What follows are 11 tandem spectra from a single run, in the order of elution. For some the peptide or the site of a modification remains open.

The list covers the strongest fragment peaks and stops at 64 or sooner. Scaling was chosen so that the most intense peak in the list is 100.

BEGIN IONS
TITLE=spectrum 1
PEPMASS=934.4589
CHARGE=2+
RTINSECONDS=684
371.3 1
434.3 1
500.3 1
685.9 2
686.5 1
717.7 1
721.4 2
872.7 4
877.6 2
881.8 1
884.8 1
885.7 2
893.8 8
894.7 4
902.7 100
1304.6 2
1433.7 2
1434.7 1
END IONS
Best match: (itraq8)-ETGERPSNEEIM(ox)R
Certainty: fairly confident, 90%
Mods: an iTRAQ 8-plex tag on the N-terminus and oxidation on M12
Precursor error: -0.9 ppm
Bonds covered: 5 of 12
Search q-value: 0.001
Measured neutral mass: 1866.903 Da
Order not fixed by the main ion series: T2-E4, P6-E9, I11-R13
Annotated peaks:
434.3 b1
721.4 b4
877.6 b5
1304.6 b9
1433.7 b10

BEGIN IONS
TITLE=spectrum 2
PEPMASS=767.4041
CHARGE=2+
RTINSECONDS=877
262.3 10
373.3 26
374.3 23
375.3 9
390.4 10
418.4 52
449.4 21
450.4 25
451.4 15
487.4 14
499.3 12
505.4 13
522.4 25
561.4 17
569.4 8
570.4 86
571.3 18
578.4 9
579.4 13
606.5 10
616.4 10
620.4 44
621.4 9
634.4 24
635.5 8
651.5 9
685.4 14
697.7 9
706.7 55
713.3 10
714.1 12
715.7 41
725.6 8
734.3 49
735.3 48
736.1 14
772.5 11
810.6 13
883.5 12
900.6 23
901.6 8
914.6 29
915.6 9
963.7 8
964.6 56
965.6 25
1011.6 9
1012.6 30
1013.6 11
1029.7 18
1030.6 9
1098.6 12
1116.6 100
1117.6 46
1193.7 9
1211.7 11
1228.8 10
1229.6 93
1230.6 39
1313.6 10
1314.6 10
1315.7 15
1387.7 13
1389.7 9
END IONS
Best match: (itraq8)-NDSDFEAK(itraq8)
Certainty: tentative, 55%
Measured neutral mass: 1532.794 Da
Annotated peaks:
522.4 y2
634.4 y3-17
635.5 y3-17 13C
651.5 y3
883.5 b5
1012.6 b6
1013.6 b6 13C
1098.6 y7-17

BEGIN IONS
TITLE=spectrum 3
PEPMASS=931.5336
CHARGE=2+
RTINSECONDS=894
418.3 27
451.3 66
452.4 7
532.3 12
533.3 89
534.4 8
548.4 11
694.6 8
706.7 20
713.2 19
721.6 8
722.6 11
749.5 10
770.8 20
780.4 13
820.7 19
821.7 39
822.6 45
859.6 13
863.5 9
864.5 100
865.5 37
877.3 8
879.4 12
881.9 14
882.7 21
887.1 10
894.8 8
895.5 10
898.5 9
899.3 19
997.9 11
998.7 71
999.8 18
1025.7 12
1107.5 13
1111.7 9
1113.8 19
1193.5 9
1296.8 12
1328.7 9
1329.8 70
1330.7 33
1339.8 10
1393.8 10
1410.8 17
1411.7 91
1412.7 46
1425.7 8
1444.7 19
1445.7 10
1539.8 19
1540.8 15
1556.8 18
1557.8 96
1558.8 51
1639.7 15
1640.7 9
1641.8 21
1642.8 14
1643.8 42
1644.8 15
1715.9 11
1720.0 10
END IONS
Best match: (itraq8)-LDSEDK(itraq8)DK(itraq8)
Certainty: confident, 98%
Mods: an iTRAQ 8-plex tag on the N-terminus, an iTRAQ 8-plex tag on K6 and an iTRAQ 8-plex tag on K8
Precursor error: -1.8 ppm
Bonds covered: 6 of 7
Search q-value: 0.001
Measured neutral mass: 1861.053 Da
Order not fixed by the main ion series: S3-E4
Annotated peaks:
418.3 b1
451.3 y1
452.4 y1 13C
533.3 b2
534.4 b2 13C
548.4 y2-18 or y4-18(2+)
749.5 b4
864.5 b5
865.5 b5 13C
998.7 y3
999.8 y3 13C
1113.8 y4
1296.8 b6
1329.8 y6
1330.7 y6 13C
1393.8 b7-18
1411.7 b7
1412.7 b7 13C
1444.7 y7
1445.7 y7 13C

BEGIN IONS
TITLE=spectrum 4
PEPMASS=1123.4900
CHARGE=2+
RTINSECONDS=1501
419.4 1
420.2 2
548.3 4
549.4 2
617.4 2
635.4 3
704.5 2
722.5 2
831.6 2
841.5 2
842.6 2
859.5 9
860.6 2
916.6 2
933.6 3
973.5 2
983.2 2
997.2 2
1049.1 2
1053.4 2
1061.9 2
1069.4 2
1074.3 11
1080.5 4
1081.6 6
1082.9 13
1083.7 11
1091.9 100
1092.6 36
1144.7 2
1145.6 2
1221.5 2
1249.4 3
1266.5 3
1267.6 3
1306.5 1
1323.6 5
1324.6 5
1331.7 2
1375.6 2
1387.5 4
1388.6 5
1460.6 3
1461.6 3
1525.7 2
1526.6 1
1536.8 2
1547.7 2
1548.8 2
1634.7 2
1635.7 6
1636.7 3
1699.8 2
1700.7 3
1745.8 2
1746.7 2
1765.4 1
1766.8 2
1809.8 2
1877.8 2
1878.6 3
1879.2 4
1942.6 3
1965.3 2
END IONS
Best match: (itraq8)-NESSHGGEFGC(cam)SM(ox)EELR
Certainty: fairly confident, 90%
Mods: an iTRAQ 8-plex tag on the N-terminus, carbamidomethylation on C11 and oxidation on M13
Precursor error: -1.2 ppm
Bonds covered: 10 of 16
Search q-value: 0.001
Measured neutral mass: 2244.965 Da
Order not fixed by the main ion series: N1-E2, C11-M13, E14-R17
Annotated peaks:
548.3 b2
549.4 b2 13C
635.4 b3
722.5 b4
831.6 a5
841.5 b5-18
859.5 b5
860.6 b5 13C
916.6 b6
973.5 b7
997.2 y8
1144.7 y9
1145.6 y9 13C
1249.4 b9
1306.5 b10
1387.5 y12
1525.7 a12
1700.7 b13

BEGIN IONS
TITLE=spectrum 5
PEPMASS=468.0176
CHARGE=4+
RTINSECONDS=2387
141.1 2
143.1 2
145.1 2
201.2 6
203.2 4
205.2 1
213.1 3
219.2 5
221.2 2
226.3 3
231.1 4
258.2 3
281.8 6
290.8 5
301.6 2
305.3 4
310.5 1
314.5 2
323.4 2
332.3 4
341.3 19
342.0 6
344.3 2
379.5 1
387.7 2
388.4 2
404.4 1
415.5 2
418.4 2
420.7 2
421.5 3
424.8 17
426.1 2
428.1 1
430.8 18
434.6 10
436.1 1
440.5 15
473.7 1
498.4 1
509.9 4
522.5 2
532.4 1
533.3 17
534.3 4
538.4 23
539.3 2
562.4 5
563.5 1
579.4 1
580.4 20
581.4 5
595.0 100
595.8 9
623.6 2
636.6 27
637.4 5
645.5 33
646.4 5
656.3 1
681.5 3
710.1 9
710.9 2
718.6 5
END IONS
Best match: (itraq8)-LDEREAGITEK(itraq8)
Certainty: confident, 98%
Mods: an iTRAQ 8-plex tag on the N-terminus and an iTRAQ 8-plex tag on K11
Precursor error: -2.8 ppm
Bonds covered: 7 of 10
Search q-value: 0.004
Measured neutral mass: 1868.041 Da
Order not fixed by the main ion series: E3-A6
Annotated peaks:
341.3 y3(2+)
418.4 b1
509.9 b6(2+)
533.3 b2
534.3 b2 13C
538.4 b7(2+)
562.4 y2-18
563.5 y2-18 13C
580.4 y2
581.4 y2 13C
595.0 b8(2+)
636.6 b9-18(2+)
645.5 b9(2+)
681.5 y3
710.1 b10(2+)

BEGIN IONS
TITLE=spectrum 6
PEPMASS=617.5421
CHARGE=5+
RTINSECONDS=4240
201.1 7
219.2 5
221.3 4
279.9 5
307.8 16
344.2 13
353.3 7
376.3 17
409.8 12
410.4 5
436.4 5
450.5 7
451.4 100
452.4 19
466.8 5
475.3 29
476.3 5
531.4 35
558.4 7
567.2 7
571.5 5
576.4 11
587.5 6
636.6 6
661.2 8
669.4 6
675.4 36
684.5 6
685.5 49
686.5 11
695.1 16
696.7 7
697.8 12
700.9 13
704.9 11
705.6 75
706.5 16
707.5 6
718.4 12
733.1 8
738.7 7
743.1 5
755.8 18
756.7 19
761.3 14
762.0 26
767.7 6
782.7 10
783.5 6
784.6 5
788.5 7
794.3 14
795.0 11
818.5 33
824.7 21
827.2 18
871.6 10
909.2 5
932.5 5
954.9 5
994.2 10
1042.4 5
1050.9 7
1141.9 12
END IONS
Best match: (itraq8)-AVTELNEPLSNEDRNLLSVAYK(itraq8)
Certainty: confident, 99%
Mods: an iTRAQ 8-plex tag on the N-terminus and an iTRAQ 8-plex tag on K22
Precursor error: -0.6 ppm
Bonds covered: 13 of 21
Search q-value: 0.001
Measured neutral mass: 3082.674 Da
Order not fixed by the main ion series: P8-D13, R14-N15, S18-V19
Annotated peaks:
307.8 y2(2+)
376.3 b1
409.8 b5(2+)
436.4 y5(2+)
451.4 y1
452.4 y1 13C
475.3 b2
476.3 b2 13C
531.4 b7(2+)
558.4 b3-18
576.4 b3
675.4 y15(3+)
684.5 y9(2+)
685.5 y3
686.5 y3 13C
705.6 b4
706.5 b4 13C
718.4 y16(3+)
818.5 b5
871.6 y5
932.5 b6
994.2 b15(2+)
1141.9 b18-18(2+)

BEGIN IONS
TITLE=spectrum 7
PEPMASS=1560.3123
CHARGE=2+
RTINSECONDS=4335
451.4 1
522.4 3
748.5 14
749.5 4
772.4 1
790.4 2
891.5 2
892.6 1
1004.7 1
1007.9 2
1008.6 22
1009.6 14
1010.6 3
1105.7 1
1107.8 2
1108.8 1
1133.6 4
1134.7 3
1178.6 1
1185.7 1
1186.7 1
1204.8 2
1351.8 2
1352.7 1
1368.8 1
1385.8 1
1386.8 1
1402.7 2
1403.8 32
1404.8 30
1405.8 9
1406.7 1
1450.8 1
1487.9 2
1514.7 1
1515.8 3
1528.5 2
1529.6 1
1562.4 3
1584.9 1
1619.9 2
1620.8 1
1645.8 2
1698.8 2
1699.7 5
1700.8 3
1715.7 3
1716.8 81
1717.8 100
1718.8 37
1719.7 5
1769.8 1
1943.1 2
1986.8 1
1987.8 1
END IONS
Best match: (itraq8)-RGPFELEAFYSDPQAVPYPEAK(itraq8)
Certainty: confident, 99%
Mods: an iTRAQ 8-plex tag on the N-terminus and an iTRAQ 8-plex tag on K22
Precursor error: -4.0 ppm
Bonds covered: 8 of 21
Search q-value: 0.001
Measured neutral mass: 3118.610 Da
Order not fixed by the main ion series: R1-E7, Y10-D12, P13-A15, P17-Y18, P19-E20, A21-K22
Annotated peaks:
522.4 y2
748.5 y4
749.5 y4 13C
1008.6 y6
1009.6 y6 13C
1107.8 y7
1108.8 y7 13C
1133.6 b7
1134.7 b7 13C
1186.7 b8-18
1204.8 b8
1351.8 b9
1352.7 b9 13C
1403.8 y10
1404.8 y10 13C
1698.8 b12-18
1699.7 b12-17
1700.8 b12-17 13C
1716.8 b12
1717.8 b12 13C

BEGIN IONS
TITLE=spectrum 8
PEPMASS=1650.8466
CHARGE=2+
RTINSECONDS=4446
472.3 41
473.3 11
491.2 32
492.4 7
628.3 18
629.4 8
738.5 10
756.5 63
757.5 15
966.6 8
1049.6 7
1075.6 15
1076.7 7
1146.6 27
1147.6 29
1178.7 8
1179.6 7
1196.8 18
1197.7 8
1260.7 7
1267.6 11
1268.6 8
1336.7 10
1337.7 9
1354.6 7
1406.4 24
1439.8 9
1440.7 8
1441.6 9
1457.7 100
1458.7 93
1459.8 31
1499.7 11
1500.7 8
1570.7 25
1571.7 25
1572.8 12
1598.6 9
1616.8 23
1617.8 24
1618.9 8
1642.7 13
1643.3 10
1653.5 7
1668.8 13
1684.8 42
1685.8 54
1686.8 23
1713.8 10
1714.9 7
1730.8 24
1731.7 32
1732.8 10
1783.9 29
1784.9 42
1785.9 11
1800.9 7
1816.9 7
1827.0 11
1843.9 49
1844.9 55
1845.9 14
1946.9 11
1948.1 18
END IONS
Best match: (itraq8)-ADHQPLTEASYVNLPTIALC(cam)NTDSPLR
Certainty: confident, 99%
Mods: an iTRAQ 8-plex tag on the N-terminus and carbamidomethylation on C20
Precursor error: +0.7 ppm
Bonds covered: 14 of 26
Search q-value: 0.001
Measured neutral mass: 3299.679 Da
Order not fixed by the main ion series: A1-D2, P5-L6, T7-E8, P15-I17, L19-D23, S24-R27
Annotated peaks:
472.3 y4
473.3 y4 13C
491.2 b2
492.4 b2 13C
628.3 b3
629.4 b3 13C
756.5 b4
757.5 b4 13C
966.6 b6
1049.6 b7-18
1075.6 y9
1076.7 y9 13C
1146.6 y10
1178.7 b8-18
1196.8 b8
1197.7 b8 13C
1267.6 b9
1268.6 b9 13C
1336.7 b10-18
1354.6 b10
1439.8 y13-18
1457.7 y13
1458.7 y13 13C
1499.7 b11-18
1570.7 y14
1571.7 y14 13C
1616.8 b12
1617.8 b12 13C
1684.8 y15
1685.8 y15 13C
1713.8 b13-17
1714.9 b13-17 13C
1730.8 b13
1783.9 y16
1827.0 b14-17
1843.9 b14
1844.9 b14 13C
1946.9 y17

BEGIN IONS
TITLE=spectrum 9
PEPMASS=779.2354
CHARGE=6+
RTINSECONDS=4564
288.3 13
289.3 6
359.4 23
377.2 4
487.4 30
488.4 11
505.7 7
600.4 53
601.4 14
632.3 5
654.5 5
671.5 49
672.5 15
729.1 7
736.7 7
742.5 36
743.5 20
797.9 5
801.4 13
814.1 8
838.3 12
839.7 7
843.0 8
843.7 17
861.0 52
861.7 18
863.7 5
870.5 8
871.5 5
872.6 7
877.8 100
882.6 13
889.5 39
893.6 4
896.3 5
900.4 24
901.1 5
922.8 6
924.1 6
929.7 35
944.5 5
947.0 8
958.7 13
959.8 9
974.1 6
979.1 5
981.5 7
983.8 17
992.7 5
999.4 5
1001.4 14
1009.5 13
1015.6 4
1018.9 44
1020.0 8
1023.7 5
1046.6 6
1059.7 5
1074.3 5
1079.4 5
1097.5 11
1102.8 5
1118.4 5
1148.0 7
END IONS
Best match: (itraq8)-NM(ox)K(itraq8)LADDVDLEQVANETHGHVGADLAALC(cam)SEAALQAIR
Certainty: fairly confident, 90%
Mods: an iTRAQ 8-plex tag on the N-terminus, oxidation on M2, an iTRAQ 8-plex tag on K3 and carbamidomethylation on C29
Precursor error: -0.0 ppm
Bonds covered: 10 of 37
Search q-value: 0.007
Measured neutral mass: 4669.369 Da
Order not fixed by the main ion series: N1-D9, E11-G19, H20-C29, S30-E31, I37-R38
Annotated peaks:
288.3 y2
359.4 y3
487.4 y4
488.4 y4 13C
600.4 y5
601.4 y5 13C
654.5 y6-17
671.5 y6
672.5 y6 13C
742.5 y7
743.5 y7 13C
814.1 b9(2+)
870.5 b10(2+)
958.7 y9
959.8 y9 13C
983.8 y19(2+)

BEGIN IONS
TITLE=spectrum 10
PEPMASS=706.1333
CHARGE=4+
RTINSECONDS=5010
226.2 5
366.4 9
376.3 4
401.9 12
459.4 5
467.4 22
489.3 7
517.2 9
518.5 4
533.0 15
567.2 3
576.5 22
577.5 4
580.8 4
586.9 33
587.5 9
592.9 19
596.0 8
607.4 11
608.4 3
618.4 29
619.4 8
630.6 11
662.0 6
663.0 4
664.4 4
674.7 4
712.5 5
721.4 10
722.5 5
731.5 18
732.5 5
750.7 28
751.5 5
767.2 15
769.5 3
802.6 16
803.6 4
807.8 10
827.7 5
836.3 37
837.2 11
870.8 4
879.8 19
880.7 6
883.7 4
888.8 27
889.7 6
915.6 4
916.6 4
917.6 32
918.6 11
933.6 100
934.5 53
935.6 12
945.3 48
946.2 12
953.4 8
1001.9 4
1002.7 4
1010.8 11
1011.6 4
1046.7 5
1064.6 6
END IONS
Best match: (itraq8)-ALEIADFSGNPLSRLPDGFTQLR
Certainty: confident, 99%
Mods: an iTRAQ 8-plex tag on the N-terminus
Precursor error: -1.3 ppm
Bonds covered: 16 of 22
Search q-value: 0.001
Measured neutral mass: 2820.504 Da
Order not fixed by the main ion series: P11-L12, S13-R14, P16-D17, T20-R23
Annotated peaks:
366.4 b4(2+)
376.3 b1
467.4 y8(2+)
489.3 b2
517.2 y4
576.5 b8(2+)
586.9 y16(3+)
618.4 b3
619.4 b3 13C
664.4 y5
721.4 y6
722.5 y6 13C
731.5 b4
732.5 b4 13C
750.7 y13(2+)
767.2 b12(2+)
802.6 b5
803.6 b5 13C
807.8 y14(2+)
836.3 y15(2+)
879.8 y16(2+) or b14-18(2+)
888.8 b14(2+)
915.6 y8-18
917.6 b6
918.6 b6 13C
933.6 y8
934.5 y8 13C
945.3 b15(2+)
1010.8 y18(2+)
1064.6 b7

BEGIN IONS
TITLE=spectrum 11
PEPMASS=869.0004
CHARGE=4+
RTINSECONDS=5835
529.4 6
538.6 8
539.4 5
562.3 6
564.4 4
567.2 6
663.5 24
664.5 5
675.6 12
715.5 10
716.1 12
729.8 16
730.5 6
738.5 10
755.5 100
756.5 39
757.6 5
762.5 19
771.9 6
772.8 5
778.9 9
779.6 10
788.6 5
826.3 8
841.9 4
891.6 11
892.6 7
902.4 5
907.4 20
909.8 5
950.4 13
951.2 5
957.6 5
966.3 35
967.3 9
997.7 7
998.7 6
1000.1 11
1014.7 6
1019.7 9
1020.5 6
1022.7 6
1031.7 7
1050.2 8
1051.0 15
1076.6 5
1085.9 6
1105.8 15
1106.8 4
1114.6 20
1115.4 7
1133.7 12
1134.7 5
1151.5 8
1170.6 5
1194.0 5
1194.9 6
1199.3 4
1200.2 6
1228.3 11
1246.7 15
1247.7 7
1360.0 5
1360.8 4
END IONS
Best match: (itraq8)-STAVVEQGGIQTVDQLIK(itraq8)ELPELLQR
Certainty: confident, 99%
Mods: an iTRAQ 8-plex tag on the N-terminus and an iTRAQ 8-plex tag on K18
Precursor error: -1.1 ppm
Bonds covered: 16 of 25
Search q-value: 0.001
Measured neutral mass: 3471.972 Da
Order not fixed by the main ion series: S1-A3, D14-L16, E19-L20, P21-E22, L23-R26
Annotated peaks:
529.4 y4
564.4 b3
663.5 b4
664.5 b4 13C
715.5 y9(2+)
738.5 y6-17 or b12(2+)
755.5 y6
756.5 y6 13C
762.5 b5
778.9 b13-18(2+)
891.6 b6
950.4 y13(2+)
966.3 b16(2+)
997.7 y8
998.7 y8 13C
1000.1 y14(2+)
1019.7 b7
1022.7 b17(2+)
1050.2 y15(2+)
1076.6 b8
1114.6 y16(2+)
1133.7 b9
1134.7 b9 13C
1199.3 y18(2+)
1246.7 b10
1247.7 b10 13C
1360.0 b20(2+)

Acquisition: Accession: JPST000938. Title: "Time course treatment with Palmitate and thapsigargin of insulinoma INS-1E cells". Sampled organism(s): Rattus rattus. Sample conditions: material: INS-1E insulinoma cells; strain: INS-1E. Proteins were subjected to digestion with trypsin. Which instrument and fragmentation? LTQ Orbitrap Velos and CID. Fragment masses are of low resolution, good to about 0.5 m/z.